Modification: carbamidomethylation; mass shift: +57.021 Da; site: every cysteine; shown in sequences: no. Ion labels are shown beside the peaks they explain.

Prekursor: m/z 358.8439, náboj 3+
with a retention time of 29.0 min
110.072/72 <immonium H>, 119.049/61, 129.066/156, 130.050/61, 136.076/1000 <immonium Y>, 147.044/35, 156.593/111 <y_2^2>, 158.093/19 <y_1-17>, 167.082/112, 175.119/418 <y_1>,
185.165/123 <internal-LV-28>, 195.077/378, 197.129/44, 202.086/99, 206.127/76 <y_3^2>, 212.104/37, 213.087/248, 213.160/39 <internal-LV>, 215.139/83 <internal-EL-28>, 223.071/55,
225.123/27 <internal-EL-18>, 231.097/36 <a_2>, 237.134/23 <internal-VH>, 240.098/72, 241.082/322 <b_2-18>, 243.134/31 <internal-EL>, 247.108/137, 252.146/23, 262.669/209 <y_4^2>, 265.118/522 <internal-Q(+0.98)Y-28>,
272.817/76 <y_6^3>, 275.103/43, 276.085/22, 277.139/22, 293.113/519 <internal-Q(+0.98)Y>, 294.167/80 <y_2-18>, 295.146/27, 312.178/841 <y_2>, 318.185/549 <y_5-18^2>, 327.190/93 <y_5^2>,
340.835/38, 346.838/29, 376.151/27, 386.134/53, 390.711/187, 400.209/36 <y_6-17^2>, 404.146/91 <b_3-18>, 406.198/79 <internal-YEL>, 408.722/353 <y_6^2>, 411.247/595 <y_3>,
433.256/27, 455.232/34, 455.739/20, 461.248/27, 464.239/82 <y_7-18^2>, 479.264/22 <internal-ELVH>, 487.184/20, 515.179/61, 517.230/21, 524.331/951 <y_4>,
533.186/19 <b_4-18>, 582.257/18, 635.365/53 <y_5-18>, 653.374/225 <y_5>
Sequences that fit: {"EQ(+0.98)YELVHR": "probable, 90%"}
Modifications: deamidation on Q2 | Chemical formula: C47H71N13O16 | Monoisotopic mass: 1073.5142 Da | Mass error: -4.0 ppm | Share of listed intensity explained: 78% | Precursor neutral mass: 1073.510 Da

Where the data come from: The sample material stems from Homo sapiens. Protease used: trypsin. Which fragmentation method? HCD.